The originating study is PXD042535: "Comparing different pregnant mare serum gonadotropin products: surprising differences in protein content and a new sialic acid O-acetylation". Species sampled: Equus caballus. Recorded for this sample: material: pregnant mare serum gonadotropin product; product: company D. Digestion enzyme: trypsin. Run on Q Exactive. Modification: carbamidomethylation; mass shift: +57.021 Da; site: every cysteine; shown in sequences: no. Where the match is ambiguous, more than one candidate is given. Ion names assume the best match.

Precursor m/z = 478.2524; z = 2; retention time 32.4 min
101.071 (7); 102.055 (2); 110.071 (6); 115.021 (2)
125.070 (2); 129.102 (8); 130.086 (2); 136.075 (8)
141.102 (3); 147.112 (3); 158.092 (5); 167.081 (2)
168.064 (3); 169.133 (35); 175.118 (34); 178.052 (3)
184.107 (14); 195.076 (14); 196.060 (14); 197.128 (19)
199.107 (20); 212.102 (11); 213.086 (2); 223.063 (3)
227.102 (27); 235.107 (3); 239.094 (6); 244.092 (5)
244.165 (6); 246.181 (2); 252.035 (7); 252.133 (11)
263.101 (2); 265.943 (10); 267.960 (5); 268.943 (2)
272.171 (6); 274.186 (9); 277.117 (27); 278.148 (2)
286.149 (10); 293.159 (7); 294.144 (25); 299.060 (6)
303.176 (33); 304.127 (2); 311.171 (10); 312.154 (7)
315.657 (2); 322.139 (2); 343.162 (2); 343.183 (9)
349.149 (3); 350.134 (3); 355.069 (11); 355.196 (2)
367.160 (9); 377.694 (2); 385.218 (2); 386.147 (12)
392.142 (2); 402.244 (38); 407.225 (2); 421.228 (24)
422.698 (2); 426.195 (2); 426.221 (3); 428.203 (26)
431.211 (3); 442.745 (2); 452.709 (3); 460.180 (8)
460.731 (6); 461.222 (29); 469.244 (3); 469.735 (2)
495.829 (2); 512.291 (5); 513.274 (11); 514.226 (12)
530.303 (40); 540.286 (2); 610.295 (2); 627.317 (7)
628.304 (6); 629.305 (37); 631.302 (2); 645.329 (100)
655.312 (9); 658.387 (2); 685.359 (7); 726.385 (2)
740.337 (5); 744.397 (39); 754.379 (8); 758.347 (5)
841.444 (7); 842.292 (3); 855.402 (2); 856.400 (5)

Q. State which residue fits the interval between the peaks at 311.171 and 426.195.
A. Gap of 115.024 observed, consistent with residue mass 115.027 for aspartate (D).

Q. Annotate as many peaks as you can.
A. {"101.071": "Imm-Q", "158.092": "y1-NH3+", "169.133": "PV-CO internal", "175.118": "y1+", "184.107": "a2+", "195.076": "b2-NH3+", "197.128": "PV internal", "212.102": "b2+", "244.092": "DQ internal", "286.149": "y2-NH3+", "293.159": "b3-H2O+", "294.144": "b3-NH3+", "303.176": "y2+", "311.171": "b3+", "312.154": "PVD internal", "343.162": "VDQ internal", "385.218": "y3-NH3+", "402.244": "y3+", "421.228": "y7++", "426.195": "b4+", "469.244": "precursor-H2O++", "469.735": "precursor-NH3++", "512.291": "y4-H2O+", "513.274": "y4-NH3+", "530.303": "y4+", "627.317": "y5-H2O+", "628.304": "y5-NH3+", "645.329": "y5+", "726.385": "y6-H2O+", "744.397": "y6+", "841.444": "y7+"}

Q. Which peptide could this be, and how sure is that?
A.
1. NPVDQVQR (99%)

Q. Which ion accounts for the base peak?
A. m/z: 645.329 | Ion: y5+ | Description: the last 5 residues (DQVQR), charge 1+

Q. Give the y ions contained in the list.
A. y1, y2, y3, y4, y5, y6 and y7.

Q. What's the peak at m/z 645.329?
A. Ion: y5+. m/z: 645.329. Corresponds to the last 5 residues (DQVQR), charge 1+.

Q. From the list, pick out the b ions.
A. b2, b3 and b4.